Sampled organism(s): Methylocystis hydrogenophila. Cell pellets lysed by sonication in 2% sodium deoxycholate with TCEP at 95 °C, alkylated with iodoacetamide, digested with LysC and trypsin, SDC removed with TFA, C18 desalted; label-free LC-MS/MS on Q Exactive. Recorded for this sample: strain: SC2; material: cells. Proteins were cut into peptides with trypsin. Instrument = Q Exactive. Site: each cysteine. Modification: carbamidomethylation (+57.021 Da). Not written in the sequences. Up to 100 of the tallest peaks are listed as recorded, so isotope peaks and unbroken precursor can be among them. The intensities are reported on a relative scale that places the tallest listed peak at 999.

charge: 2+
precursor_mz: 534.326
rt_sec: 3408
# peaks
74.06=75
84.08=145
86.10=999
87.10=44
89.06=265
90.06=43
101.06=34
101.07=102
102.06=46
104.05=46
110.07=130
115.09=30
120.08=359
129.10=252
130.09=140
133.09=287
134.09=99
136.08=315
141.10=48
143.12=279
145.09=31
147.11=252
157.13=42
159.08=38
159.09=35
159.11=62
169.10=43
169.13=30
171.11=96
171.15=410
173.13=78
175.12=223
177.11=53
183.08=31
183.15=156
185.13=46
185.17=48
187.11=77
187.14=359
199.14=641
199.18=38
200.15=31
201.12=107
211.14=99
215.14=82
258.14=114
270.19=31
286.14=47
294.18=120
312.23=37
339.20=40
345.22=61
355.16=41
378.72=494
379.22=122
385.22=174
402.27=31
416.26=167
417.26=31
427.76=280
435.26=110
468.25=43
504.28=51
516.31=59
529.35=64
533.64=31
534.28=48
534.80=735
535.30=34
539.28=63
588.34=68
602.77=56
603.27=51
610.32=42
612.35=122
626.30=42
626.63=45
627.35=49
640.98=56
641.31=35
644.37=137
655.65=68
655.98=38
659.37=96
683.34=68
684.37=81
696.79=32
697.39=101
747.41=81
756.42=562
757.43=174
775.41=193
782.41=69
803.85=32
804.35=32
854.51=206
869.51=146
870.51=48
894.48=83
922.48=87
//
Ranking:
1. VVLPAGELAAK | 0.99
Calculated monoisotopic mass: 1066.6386 Da; Intensity explained: 40%; Cleavages seen: 6 of 10; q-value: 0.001; Protein: Trigger factor (tig, A0A3G8M2I2); Neutral mass: 1066.637 Da
Peaks accounted for: 84.08 [Imm-K-NH3]; 86.10 [Imm-L/I]; 87.10 [Imm-L/I iso1]; 102.06 [Imm-E]; 129.10 [y1-H2O]; 130.09 [y1-NH3]; 147.11 [y1]; 171.15 [a2]; 199.14 [b2]; 200.15 [b2 iso1]; 201.12 [y2-NH3]; 312.23 [b3]; 339.20 [internal LPAG]; 355.16 [internal PAGE]; 378.72 [y8++]; 379.22 [y8++ iso1]; 402.27 [y4]; 435.26 [y9++]; 468.25 [internal PAGEL]; 539.28 [internal PAGELA]; 588.34 [y6]; 659.37 [y7]; 756.42 [y8]; 757.43 [y8 iso1]; 869.51 [y9]; 870.51 [y9 iso1]